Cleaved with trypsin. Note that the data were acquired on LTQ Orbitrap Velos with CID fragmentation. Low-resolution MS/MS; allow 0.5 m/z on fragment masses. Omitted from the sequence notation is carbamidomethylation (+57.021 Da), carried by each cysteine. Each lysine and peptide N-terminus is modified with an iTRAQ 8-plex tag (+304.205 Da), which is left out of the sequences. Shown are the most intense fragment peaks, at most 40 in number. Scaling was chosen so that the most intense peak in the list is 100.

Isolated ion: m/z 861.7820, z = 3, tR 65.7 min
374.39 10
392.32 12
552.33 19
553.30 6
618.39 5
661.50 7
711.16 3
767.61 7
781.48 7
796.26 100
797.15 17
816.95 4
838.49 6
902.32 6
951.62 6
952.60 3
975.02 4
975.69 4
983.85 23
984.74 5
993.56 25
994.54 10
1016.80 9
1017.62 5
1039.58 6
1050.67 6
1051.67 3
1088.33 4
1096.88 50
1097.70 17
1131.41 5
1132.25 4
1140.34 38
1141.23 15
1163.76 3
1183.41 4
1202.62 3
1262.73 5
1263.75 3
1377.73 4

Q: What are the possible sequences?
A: SPEYPDGRDVIVIGNDITYR, probability 99%

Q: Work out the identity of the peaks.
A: b1 (392.32); y4 (552.33); y4 isotope (553.30); b3 (618.39); b9++ (661.50); b10++ (711.16); y14++ (796.26); b12++ (816.95); y7 (838.49); y8 (951.62); y8 isotope (952.60); y17++ (983.85); b6 (993.56); b6 isotope (994.54); b16++ (1016.80); y19++ (1096.88); y10 (1163.76); y11 (1262.73); y11 isotope (1263.75); y12 (1377.73)

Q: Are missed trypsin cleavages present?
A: Number missed: 1, directly after R8.